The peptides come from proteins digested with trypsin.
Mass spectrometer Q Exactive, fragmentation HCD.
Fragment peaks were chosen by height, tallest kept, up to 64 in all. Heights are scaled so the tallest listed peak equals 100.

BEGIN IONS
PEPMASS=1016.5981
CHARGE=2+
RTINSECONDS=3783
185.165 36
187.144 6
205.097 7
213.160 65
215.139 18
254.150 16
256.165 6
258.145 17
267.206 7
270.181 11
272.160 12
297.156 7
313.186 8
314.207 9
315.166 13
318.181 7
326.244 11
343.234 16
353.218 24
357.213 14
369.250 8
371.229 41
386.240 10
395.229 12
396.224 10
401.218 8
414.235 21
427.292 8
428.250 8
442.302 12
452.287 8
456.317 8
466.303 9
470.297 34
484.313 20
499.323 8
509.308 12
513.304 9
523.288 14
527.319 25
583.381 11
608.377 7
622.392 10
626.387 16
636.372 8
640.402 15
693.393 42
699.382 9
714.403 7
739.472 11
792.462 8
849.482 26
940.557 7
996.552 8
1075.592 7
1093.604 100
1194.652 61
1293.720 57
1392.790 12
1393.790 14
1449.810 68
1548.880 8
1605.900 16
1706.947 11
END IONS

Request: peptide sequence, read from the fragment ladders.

The precursor m/z of 1016.5981 at charge 2+ translates to a neutral mass of 2031.182 Da.

From the C-terminus, the y series, with water plus one proton (19.018) as its origin:
y? 395.229: +376.211 = residues not identified by this step
y? 523.288: +128.059 = Q
y? 636.372: +113.084 = L/I
y? 693.393: +57.021 = G
y? 792.462: +99.069 = V
y? 849.482: +57.020 = G
y? 996.552: +147.070 = F
y? 1093.604: +97.052 = P
y? 1194.652: +101.048 = T
y? 1293.720: +99.068 = V
y? 1392.790: +99.070 = V
y? 1449.810: +57.020 = G
y? 1548.880: +99.070 = V
y? 1605.900: +57.020 = G
y? 1706.947: +101.047 = T
What remains between the final y ion and the whole peptide (MH+)? 325.24 = residues not identified by this step

b series, read from the N-terminus, starting from a proton (1.007):
b2 213.160: +212.153 = maybe L/I + V; order not shown
b3 326.244: +113.084 = L/I
b4 427.292: +101.048 = T
b5 484.313: +57.021 = G
b6 583.381: +99.068 = V
b7 640.402: +57.021 = G
b8 739.472: +99.070 = V

These steps get as far as <212.153>LTGVGVVTPFGVGLQ<376.211>, leaving the gaps open. Mass does not tell L from I, so L stands for either.

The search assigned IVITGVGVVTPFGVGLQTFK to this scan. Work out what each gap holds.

IV weighs 212.152, for the gap of 212.153.
TFK weighs 376.211, for the gap of 376.211.
Its calculated mass is 2031.177 Da, and the precursor gives 2031.182.

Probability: 99%
Fragment matches: 1093.604 = y(10), 1449.810 = y(14), 213.160 = b(2), 1194.652 = y(11), 1293.720 = y(12), 693.393 = y(6), 371.229 = internal VITG, 185.165 = a(2), 849.482 = y(8), 484.313 = b(5), 215.139 = internal IT, 258.145 = internal TGV, 1605.900 = y(16), 254.150 = internal ITG-H2O, 640.402 = b(7), 357.213 = internal GVVT, 1393.790 = y(13) M+1, 523.288 = y(4), 315.166 = internal TGVG, 1392.790 = y(13), 272.160 = internal ITG, 395.229 = y(3), 326.244 = b(3), 583.381 = b(6), 270.181 = internal VGL, 739.472 = b(8), 1706.947 = y(17), 622.392 = b(7)-H2O, 466.303 = b(5)-H2O, 314.207 = internal VIT, 456.317 = a(5), 427.292 = b(4), 792.462 = y(7), 636.372 = y(5), 401.218 = internal PFGV, 996.552 = y(9), 1548.880 = y(15), 313.186 = internal GVGV, 205.097 = internal FG, 1075.592 = y(10)-H2O, 187.144 = internal IT-CO, 256.165 = internal VGV